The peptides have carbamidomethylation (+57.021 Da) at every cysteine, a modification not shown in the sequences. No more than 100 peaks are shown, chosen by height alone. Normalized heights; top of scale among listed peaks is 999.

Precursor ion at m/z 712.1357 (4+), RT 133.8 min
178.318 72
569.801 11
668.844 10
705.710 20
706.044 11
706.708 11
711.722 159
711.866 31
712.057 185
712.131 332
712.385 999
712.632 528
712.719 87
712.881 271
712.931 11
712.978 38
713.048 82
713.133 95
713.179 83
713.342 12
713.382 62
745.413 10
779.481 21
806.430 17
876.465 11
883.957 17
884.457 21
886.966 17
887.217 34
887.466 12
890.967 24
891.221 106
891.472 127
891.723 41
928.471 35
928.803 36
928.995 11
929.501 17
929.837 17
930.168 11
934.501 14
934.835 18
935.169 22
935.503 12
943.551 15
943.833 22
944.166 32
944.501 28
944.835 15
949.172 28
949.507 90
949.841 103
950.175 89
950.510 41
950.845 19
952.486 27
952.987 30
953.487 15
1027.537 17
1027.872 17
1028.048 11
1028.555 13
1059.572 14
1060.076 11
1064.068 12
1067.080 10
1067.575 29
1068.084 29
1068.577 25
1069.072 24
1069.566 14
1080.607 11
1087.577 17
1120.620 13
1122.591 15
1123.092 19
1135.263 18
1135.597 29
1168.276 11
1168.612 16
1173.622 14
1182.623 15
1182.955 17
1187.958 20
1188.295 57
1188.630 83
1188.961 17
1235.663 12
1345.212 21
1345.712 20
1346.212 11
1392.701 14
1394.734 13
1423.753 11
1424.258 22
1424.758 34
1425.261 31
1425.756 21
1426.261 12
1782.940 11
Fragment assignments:
ion	m/z
prec^4	712.131
prec^4 13C	712.385
prec^4 13C2	712.632
prec^4 13C3	712.881
z13^2	806.430
c15^2	883.957
c15^2 13C	884.457
prec^3	949.172
prec^3 13C	949.507
prec^3 13C2	949.841
prec^3 13C3	950.175
c16^2	952.486
c16^2 13C	952.987
c16^2 13C2	953.487
y17-17^2	1027.537
z9	1080.607
c19^2	1122.591
c19^2 13C	1123.092
c11	1235.663
Call: DYQALLASIKDRPDYHVIQTVMLR
Chance of being right: 0.90
Mods: none
Calculated mass: 2844.4956 Da
Mass error: +6.3 ppm
Matched intensity: 51%
Cleavages seen: 4 of 23
Neutral mass: 2844.514 Da

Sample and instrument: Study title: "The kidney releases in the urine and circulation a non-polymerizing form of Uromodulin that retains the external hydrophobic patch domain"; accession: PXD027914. The proteins underwent trypsin digestion. Fragment ions were generated by EThcD.